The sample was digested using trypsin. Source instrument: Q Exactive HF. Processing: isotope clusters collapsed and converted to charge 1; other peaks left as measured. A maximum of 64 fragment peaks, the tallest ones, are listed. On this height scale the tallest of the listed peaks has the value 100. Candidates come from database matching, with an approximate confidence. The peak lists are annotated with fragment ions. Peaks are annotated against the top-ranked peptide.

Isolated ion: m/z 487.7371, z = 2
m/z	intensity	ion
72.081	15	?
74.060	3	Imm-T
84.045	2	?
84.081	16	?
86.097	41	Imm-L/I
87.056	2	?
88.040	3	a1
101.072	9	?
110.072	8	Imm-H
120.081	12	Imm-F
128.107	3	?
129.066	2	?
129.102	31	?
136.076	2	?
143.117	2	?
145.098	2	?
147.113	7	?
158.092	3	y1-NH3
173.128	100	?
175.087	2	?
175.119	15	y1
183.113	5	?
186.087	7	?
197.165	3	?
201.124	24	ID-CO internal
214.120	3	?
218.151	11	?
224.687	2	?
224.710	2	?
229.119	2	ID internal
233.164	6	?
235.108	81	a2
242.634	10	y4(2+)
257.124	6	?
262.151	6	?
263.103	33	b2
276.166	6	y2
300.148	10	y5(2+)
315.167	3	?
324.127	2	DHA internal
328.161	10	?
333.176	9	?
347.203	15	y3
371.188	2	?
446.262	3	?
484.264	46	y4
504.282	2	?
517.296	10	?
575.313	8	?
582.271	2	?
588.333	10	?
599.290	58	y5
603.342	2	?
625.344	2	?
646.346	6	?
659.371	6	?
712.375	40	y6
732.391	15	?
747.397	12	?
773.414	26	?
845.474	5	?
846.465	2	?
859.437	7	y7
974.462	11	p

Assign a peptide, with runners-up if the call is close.
DFIDHATR
How sure: high, 99%

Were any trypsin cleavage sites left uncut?
None were missed.

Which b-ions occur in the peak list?
b2.